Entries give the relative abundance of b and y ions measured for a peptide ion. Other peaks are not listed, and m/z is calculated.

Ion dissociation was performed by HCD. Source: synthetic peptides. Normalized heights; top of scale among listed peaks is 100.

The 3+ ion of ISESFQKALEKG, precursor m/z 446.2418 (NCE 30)
{201.12, 14} <b(2)+>
{204.13, 36} <y(2)+>
{333.18, 11} <y(3)+>
{446.26, 21} <y(4)+>
{460.76, 7} <y(8)++>
{504.28, 39} <y(9)++>
{517.30, 16} <y(5)+>
{568.80, 19} <y(10)++>
{612.32, 100} <y(11)++>
{645.39, 18} <y(6)+>
{773.45, 10} <y(7)+>
{891.46, 8} <b(8)+>
{920.52, 6} <y(8)+>
{1007.55, 15} <y(9)+>

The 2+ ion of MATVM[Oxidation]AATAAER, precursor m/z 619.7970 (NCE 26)
{175.12, 5} <y(1)+>
{203.08, 16} <b(2)+>
{304.13, 26} <b(3)+>
{304.16, 4} <y(2)+>
{375.20, 14} <y(3)+>
{403.20, 9} <b(4)+>
{418.70, 28} <y(8)++>
{446.24, 12} <y(4)+>
{468.23, 21} <y(9)++>
{518.76, 34} <y(10)++>
{547.28, 26} <y(5)+>
{550.24, 7} <b(5)+>
{554.28, 14} <y(11)++>
{618.32, 35} <y(6)+>
{621.27, 5} <b(6)+>
{689.36, 53} <y(7)+>
{692.31, 3} <b(7)+>
{793.36, 2} <b(8)+>
{836.39, 100} <y(8)+>
{864.40, 1} <b(9)+>
{935.46, 25} <y(9)+>
{1036.51, 21} <y(10)+>
{1107.55, 6} <y(11)+>

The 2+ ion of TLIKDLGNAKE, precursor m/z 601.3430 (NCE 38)
{148.06, 28} <y(1)+>
{215.14, 100} <b(2)+>
{276.16, 38} <y(2)+>
{328.22, 3} <b(3)+>
{347.19, 12} <y(3)+>
{428.25, 4} <b(8)++>
{437.74, 12} <y(8)++>
{461.24, 6} <y(4)+>
{494.28, 7} <y(9)++>
{518.26, 15} <y(5)+>
{550.82, 2} <y(10)++>
{571.34, 17} <b(5)+>
{631.34, 18} <y(6)+>
{741.45, 3} <b(7)+>
{746.37, 30} <y(7)+>
{855.49, 4} <b(8)+>
{874.46, 35} <y(8)+>
{926.53, 4} <b(9)+>
{987.55, 20} <y(9)+>